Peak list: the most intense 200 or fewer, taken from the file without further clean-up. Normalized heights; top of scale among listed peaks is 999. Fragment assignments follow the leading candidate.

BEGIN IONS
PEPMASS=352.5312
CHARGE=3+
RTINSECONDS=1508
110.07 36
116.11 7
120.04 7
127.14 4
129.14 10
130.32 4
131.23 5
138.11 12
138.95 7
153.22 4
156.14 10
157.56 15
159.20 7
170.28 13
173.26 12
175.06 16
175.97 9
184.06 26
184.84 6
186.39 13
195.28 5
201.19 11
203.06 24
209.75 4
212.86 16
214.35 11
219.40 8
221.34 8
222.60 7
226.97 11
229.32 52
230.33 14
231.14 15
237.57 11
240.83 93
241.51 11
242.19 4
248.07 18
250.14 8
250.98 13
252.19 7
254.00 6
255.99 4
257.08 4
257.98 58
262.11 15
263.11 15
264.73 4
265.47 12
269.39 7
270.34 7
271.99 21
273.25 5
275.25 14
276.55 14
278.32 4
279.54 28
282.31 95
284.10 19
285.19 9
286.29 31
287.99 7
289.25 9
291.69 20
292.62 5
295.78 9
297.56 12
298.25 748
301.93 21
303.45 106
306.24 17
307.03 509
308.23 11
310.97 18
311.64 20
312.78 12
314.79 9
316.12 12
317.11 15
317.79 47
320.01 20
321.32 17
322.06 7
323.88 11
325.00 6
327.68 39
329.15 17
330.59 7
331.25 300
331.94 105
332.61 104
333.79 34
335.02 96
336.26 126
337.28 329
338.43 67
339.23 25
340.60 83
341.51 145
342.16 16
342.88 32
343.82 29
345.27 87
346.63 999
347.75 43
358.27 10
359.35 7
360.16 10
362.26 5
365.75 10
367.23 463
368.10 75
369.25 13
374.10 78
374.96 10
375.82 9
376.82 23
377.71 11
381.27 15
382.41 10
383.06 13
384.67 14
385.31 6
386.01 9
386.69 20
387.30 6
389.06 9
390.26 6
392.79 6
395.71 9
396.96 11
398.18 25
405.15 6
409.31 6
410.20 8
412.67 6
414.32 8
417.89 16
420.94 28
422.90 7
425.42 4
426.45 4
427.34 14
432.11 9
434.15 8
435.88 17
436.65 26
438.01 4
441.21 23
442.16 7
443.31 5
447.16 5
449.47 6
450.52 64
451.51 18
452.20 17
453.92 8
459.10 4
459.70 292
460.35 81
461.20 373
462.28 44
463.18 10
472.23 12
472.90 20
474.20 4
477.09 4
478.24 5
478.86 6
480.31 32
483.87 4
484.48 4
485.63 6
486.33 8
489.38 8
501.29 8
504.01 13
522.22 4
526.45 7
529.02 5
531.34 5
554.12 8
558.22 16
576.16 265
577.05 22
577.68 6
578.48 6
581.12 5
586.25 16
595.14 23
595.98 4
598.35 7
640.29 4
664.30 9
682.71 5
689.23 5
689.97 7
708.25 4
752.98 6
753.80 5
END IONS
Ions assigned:
374.10	y3 +AQR
461.20	y4 +S
576.16	y5 +D
345.27	y6(2+) +I
367.23	b1 +[+229.1629]-H
480.31	b2 +I
240.83	b2(2+)
298.25	b3(2+) +D
341.51	b4(2+) +S
441.21	b6(2+) +AQ
336.26	y6-H2O(2+)
332.61	b4-H2O(2+)
346.63	p-H2O(3+)
110.07	immonium H
368.10	b1 iso1
374.96	y3 iso1
577.05	y5 iso1
Candidate: [+229.1629]-HIDSAQR
Confidence in the match: confident
Formula: C41[13C]4H75N14[15N]O14
Calculated mass: 1054.5722 Da
Cleavages seen: 5 of 6
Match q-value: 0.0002
Species: Paratrimastix pyriformis
Measured neutral mass: 1054.572 Da
Order not shown by the fragments: A5-Q6

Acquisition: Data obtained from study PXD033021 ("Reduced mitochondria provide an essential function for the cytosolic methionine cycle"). The sample material stems from Paratrimastix pyriformis. Recorded for this sample: material: cells; tmt channels: differential centrifugation subcellular fractions (LOPIT). Cleaved with trypsin. These are CID spectra acquired on Orbitrap Fusion. Expect fragment mass errors of up to 0.5 m/z.